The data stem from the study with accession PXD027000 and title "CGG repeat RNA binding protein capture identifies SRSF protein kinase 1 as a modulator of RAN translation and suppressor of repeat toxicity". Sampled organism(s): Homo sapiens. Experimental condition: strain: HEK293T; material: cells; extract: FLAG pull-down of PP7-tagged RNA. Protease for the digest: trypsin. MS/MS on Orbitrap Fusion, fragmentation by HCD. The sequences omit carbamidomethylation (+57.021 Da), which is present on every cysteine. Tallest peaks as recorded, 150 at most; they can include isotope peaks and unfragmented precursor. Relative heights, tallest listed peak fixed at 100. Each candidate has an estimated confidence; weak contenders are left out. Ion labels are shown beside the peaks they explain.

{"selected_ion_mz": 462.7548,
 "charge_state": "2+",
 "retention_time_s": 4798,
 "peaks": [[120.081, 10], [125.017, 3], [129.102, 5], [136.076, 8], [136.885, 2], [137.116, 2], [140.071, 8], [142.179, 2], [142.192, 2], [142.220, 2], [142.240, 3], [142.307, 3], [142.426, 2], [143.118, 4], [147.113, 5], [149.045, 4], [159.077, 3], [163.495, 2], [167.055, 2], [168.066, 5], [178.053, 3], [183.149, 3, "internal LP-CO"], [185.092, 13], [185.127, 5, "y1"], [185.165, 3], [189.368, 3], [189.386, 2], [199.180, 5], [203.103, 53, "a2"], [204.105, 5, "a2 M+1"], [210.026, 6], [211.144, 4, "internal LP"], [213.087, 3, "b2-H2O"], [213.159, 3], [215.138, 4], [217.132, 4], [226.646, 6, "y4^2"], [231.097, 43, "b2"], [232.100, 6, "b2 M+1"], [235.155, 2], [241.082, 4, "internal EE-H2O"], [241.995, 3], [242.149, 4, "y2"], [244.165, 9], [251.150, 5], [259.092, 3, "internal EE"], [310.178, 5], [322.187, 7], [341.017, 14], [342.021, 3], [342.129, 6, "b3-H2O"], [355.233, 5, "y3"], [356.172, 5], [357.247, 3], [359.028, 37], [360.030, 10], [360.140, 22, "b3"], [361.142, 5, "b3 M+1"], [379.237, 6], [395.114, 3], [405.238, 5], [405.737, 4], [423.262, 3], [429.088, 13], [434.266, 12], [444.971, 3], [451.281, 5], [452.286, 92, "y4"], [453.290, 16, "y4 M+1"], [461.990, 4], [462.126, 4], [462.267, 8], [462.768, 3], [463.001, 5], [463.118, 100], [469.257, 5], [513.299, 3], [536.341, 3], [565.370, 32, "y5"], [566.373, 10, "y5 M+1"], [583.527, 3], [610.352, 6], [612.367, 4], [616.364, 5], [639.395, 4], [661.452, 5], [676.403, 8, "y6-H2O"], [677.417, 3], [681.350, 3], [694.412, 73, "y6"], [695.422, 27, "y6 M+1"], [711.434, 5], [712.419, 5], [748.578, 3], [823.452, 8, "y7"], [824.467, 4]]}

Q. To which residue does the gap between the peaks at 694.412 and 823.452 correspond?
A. The two peaks differ by 129.040; this matches glutamate (E), residue mass 129.043.

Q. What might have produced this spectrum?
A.
- TEELPLGR(+10) (99%)

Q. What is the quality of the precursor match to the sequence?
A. The calculated m/z is 462.7549, so the error is -0.1 ppm.